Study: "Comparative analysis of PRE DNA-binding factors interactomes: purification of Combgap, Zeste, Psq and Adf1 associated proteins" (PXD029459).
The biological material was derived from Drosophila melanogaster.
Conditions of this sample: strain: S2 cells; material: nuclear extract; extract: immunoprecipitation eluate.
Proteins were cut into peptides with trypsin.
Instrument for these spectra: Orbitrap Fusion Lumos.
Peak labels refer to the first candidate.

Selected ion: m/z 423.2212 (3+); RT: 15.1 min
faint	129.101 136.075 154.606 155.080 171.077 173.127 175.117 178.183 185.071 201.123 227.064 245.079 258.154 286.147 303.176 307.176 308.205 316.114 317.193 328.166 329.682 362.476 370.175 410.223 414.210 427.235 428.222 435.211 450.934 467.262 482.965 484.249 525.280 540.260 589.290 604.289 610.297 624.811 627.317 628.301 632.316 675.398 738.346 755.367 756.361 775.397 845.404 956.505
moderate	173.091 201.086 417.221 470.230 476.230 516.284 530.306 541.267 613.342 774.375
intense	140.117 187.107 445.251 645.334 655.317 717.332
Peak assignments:
- y1, 175.12
- y3, 317.19
- y4, 445.25
- y5, 516.28
- y6, 613.34
- y6²⁺, 307.18
- b2, 258.15
- b4, 470.23
- b5, 541.27
- b6, 655.32
- b6²⁺, 328.17
- b9²⁺, 476.23
- y4-NH3, 428.22
- a6, 627.32
- precursor-H2O³⁺, 417.22
Sequence: TRPDANPAQAAR
How sure: near certain, 99%
Modifications: none; Chemical formula: C51H86N20O18; Share of listed intensity explained: 29%; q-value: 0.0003; Organism: Drosophila melanogaster; Order taken from the database: T1-R2, P3-D4